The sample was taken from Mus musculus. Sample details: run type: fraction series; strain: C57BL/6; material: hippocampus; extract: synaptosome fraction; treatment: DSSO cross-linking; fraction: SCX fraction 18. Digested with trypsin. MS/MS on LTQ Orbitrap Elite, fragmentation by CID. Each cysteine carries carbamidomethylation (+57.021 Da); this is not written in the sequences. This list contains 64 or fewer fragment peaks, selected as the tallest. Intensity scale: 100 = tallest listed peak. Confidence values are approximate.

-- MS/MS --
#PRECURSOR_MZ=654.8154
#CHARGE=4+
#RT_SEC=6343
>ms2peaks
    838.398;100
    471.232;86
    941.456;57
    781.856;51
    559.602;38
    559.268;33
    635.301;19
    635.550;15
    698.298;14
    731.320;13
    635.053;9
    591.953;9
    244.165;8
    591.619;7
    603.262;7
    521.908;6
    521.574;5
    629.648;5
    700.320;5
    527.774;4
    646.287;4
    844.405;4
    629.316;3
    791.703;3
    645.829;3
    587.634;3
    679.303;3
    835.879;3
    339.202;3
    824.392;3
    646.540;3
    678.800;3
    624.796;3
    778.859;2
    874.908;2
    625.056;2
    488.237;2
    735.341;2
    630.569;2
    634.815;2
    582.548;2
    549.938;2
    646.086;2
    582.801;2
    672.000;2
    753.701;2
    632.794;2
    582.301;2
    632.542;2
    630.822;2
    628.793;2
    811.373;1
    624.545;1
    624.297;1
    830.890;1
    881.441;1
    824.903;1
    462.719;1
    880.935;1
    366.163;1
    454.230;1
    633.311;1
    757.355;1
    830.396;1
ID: ACNAHGGVFKDEIYIPLQDEDPK
How sure: probable
Next best: none in contention
Modifications: only the fixed ones | Formula: C115H174N30O38S | Calculated mass: 2615.2326 Da | Precursor error: -0.0 ppm | Intensity explained: 80% | Bonds covered: 8 of 22 | Protein: HECT domain E3 ubiquitin protein ligase 4 (Hectd4, E9Q2E4) | Location: 3421-3443 | Neutral mass: 2615.232 Da | Order taken from the database: A1-I13, E20-D21, P22-K23
Fragment ions: 244.165 y2 | 339.202 int. PLQ | 366.163 y6^2 | 454.230 int. PLQD | 462.719 y8-NH3^2 | 471.232 y8^2 | 488.237 y4 | 521.574 b14^3 | 521.908 b14^3 M+1 | 527.774 y9^2 | 559.268 b15^3 | 559.602 b15^3 M+1 | 591.619 b16^3 | 591.953 b16^3 M+1 | 603.262 y5 | 629.316 b17^3 | 629.648 b17^3 M+1 | 672.000 b18^3 | 698.298 int. PLQDED | 700.320 b13^2 | 731.320 y6 | 781.856 b14^2 | 791.703 b21^3 | 838.398 b15^2 | 844.405 y7 | 941.456 y8